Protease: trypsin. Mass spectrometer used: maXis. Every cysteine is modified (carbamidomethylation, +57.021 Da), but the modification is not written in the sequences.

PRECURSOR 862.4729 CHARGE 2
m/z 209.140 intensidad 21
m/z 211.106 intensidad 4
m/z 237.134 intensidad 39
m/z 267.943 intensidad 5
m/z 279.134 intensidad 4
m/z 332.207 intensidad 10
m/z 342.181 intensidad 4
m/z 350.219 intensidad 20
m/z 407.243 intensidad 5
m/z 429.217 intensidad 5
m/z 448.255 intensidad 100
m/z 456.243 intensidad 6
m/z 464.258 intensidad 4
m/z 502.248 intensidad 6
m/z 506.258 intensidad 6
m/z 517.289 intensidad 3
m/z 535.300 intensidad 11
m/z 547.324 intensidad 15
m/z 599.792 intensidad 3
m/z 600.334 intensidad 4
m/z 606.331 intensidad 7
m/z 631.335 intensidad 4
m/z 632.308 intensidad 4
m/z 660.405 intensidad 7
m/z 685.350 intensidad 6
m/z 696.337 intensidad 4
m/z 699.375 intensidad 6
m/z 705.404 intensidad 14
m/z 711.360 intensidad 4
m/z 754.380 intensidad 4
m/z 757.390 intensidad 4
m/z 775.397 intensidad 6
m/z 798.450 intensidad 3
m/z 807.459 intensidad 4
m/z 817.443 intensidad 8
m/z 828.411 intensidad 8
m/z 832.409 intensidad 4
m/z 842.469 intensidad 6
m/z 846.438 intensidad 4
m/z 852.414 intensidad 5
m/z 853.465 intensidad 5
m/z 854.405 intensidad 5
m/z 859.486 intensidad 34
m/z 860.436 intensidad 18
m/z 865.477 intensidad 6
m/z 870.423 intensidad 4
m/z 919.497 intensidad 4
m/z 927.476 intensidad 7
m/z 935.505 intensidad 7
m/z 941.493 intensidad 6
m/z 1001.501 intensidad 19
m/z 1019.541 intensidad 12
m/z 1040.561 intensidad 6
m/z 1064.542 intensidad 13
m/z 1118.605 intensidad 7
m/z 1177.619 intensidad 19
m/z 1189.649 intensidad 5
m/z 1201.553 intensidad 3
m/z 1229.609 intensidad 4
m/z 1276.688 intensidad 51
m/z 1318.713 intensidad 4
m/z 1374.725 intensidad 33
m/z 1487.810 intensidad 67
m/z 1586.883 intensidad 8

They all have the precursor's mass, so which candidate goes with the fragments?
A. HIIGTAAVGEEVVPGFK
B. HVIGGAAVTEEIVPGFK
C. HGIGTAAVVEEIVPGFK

Option B, HVIGGAAVTEEIVPGFK.

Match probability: 0.99
Peak identities:
209.140 a2
237.134 b2
332.207 b3-H2O
350.219 b3
407.243 b4
448.255 y4
464.258 b5
517.289 b6-H2O
535.300 b6
547.324 y5
606.331 b7
660.405 y6
705.404 b8
853.465 p-H2O(2+)
935.505 b10
1019.541 y9
1064.542 b11
1118.605 y10
1177.619 b12
1189.649 y11
1276.688 b13
1374.725 y14
1487.810 y15
1586.883 y16